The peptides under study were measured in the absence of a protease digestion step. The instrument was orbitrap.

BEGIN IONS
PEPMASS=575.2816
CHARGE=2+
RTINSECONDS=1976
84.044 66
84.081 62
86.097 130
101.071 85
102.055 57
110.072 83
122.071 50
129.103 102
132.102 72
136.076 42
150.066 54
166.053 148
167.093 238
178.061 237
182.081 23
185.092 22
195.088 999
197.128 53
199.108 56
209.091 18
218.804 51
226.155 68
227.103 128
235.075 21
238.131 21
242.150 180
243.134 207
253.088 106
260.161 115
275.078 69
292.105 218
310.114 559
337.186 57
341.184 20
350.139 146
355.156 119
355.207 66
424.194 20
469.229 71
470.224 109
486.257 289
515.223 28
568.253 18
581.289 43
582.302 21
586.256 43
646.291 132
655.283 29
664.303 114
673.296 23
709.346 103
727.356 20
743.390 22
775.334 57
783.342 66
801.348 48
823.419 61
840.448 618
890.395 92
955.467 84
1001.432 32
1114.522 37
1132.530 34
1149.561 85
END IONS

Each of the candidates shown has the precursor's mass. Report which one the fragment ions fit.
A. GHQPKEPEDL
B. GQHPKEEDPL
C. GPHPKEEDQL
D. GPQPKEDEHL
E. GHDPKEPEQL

Option E: GHDPKEPEQL.

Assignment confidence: secure
Labelled peaks: 132.102 y1, 260.161 y2, 486.257 y4, 743.390 y6, 840.448 y7, 955.467 y8, 195.088 b2, 310.114 b3, 664.303 b6, 890.395 b8, 242.150 y2-18, 243.134 y2-17, 469.229 y4-17, 823.419 y7-17, 292.105 b3-18, 646.291 b6-18, 1001.432 b9-17, 167.093 a2, 199.108 int(EP-28), 209.091 int(EP-18), 226.155 int(PK), 227.103 int(EP), 341.184 int(DPK), 470.224 int(DPKE), 581.289 int(PKEPE), 709.346 int(PKEPEQ), 84.044 immonium E-18, 84.081 immonium K-17, 86.097 immonium L/I, 101.071 immonium Q, 102.055 immonium E, 110.072 immonium H